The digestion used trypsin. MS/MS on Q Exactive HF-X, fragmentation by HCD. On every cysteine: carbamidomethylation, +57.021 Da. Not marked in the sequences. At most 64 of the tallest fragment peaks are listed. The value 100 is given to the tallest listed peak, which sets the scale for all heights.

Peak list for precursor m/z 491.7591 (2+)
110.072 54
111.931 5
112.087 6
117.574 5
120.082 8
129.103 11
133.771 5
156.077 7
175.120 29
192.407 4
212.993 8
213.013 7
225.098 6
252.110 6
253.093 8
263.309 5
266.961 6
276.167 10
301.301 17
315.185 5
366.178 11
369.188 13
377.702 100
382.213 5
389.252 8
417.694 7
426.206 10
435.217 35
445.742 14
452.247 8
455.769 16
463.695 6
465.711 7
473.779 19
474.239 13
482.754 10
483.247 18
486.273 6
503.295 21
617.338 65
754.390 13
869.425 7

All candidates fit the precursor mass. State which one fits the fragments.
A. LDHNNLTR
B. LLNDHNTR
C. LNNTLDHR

Answer: A
Matches (b and y ions) = 9 for A, 4 for B and 3 for C.

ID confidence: 99%
Explained peaks: 110.07 -> imm. H, 112.09 -> imm. R-NH3, 175.12 -> y1, 225.10 -> int(DH-CO), 252.11 -> int(HN), 253.09 -> int(DH), 276.17 -> y2, 366.18 -> b3, 369.19 -> y6-NH3 2+, 377.70 -> y6 2+, 389.25 -> y3, 435.22 -> y7 2+, 482.75 -> p-H2O 2+, 483.25 -> p-NH3 2+, 486.27 -> y4-NH3, 503.30 -> y4, 617.34 -> y5, 869.43 -> y7